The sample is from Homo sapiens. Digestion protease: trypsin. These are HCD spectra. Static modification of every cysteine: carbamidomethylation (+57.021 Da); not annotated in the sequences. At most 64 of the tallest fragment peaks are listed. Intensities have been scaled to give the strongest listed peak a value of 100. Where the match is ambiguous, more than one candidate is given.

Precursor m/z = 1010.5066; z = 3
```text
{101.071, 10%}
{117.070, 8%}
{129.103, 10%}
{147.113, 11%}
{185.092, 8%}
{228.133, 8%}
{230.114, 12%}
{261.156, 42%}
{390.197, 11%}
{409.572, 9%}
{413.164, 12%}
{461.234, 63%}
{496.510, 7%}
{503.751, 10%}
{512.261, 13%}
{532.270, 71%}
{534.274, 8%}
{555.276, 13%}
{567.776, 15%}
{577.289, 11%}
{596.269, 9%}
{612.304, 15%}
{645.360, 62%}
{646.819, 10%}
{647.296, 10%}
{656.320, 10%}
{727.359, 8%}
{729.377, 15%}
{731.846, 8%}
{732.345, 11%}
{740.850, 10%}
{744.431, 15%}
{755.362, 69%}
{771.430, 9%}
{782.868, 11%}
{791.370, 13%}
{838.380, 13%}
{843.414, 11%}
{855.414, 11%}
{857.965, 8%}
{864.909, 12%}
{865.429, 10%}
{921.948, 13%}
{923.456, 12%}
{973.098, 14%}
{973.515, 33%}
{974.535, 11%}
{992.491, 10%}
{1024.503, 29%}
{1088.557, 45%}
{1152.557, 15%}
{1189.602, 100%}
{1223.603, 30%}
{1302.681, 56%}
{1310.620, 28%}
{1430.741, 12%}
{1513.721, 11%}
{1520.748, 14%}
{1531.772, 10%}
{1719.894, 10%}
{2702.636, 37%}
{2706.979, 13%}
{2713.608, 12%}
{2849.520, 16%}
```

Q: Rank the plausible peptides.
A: TPEAREAPATQASSTTQLTDTQVLAAENK
Match confidence: firm

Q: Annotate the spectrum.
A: {"imm(Q)": 101.071, "y1-18": 129.103, "y1": 147.113, "internal-QV": 228.133, "internal-TQ": 230.114, "y2": 261.156, "y3": 390.197, "y4": 461.234, "b10-18^2": 503.751, "y5": 532.270, "b11-18^2": 567.776, "b12^2": 612.304, "y6": 645.360, "b13-18^2": 646.819, "b13-17^2": 647.296, "b15-18^2": 740.850, "y7": 744.431, "b7": 755.362, "b16-18^2": 791.370, "b17-18^2": 855.414, "b9": 923.456, "y9": 973.515, "b10": 1024.503, "y10": 1088.557, "b11": 1152.557, "y11": 1189.602, "b12": 1223.603, "y12": 1302.681, "b13": 1310.620, "y13": 1430.741, "y14": 1531.772, "y16": 1719.894}

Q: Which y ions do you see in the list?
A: y1, y2, y3, y4, y5, y6, y7, y9, y10, y11, y12, y13, y14 and y16.

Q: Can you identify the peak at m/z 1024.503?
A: The signal at m/z 1024.503 is annotated b10: the first 10 residues (TPEAREAPAT), charge 1+.

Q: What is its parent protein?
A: Melanoma-associated antigen D2 (MAGED2, Q9UNF1), residues 72 to 100.